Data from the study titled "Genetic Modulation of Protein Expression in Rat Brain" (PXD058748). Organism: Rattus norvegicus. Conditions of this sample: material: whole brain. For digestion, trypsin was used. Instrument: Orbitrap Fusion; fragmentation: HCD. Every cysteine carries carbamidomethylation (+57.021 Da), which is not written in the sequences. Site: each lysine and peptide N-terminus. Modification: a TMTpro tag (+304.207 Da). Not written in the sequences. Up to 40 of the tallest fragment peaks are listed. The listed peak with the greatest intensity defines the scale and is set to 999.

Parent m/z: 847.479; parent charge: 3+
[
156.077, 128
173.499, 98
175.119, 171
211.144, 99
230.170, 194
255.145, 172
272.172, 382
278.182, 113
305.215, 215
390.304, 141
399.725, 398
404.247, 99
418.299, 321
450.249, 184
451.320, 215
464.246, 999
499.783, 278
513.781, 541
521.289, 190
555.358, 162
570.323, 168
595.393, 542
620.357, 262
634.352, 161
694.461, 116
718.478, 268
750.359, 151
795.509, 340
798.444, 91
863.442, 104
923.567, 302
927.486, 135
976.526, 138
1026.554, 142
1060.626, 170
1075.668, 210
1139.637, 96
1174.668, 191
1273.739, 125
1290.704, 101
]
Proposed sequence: IHAGDEVIQVNHQTVPLIPR
Confidence in the match: 0.99
PTMs: only the fixed ones
Molecular formula: C107[13C]7H187N31[15N]2O32
Bonds covered: 15 of 19
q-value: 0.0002
From protein: Connector enhancer of kinase suppressor of ras 2 (Cnksr2, A0A8I6A0Z8)
Species: Rattus norvegicus
Order taken from the database: A3-D5, P16-I18
Peak labels:
y1	175.119
y2	272.172
y5	595.393
y6	694.461
y7	795.509
y8	923.567
y9	1060.626
y10	1174.668
y11	1273.739
b1	418.299
b2	555.358
b2^2+	278.182
b5	798.444
b5^2+	399.725
b6	927.486
b6^2+	464.246
b7	1026.554
b7^2+	513.781
b8	1139.637
b8^2+	570.323
b9^2+	634.352
y2-17	255.145
a1	390.304
internal PL	211.144
whole tag	305.215